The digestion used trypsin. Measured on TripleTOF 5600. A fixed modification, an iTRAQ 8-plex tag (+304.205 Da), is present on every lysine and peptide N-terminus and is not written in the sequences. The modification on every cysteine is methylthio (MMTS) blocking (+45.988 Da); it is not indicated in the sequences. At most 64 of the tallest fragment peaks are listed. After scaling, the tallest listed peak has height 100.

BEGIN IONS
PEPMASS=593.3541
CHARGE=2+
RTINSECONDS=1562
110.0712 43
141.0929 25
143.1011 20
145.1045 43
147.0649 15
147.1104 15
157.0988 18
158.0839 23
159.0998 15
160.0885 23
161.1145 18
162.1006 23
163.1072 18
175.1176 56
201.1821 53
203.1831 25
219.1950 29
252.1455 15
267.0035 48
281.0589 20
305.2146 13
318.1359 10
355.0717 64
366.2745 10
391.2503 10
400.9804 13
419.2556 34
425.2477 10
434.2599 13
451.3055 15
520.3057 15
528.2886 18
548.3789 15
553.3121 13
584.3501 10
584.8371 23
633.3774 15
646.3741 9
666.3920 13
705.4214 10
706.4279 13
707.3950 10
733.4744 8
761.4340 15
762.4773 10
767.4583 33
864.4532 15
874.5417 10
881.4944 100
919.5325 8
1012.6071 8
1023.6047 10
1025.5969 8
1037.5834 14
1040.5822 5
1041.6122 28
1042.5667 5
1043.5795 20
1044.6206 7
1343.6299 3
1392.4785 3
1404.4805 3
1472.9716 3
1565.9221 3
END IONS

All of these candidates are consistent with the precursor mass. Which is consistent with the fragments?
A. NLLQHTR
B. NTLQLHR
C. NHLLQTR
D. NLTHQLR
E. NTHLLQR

B
Matched b and y ions stand at 3 for A, 9 for B, 3 for C, 5 for D and 5 for E.

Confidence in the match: 99%
Peak labels:
m/z 175.1176: y1
m/z 553.3121: y4
m/z 666.3920: y5
m/z 767.4583: y6
m/z 419.2556: b1
m/z 520.3057: b2
m/z 633.3774: b3
m/z 761.4340: b4
m/z 874.5417: b5
m/z 391.2503: a1
m/z 584.3501: parent-H2O 2+
m/z 584.8371: parent-NH3 2+
m/z 110.0712: immonium H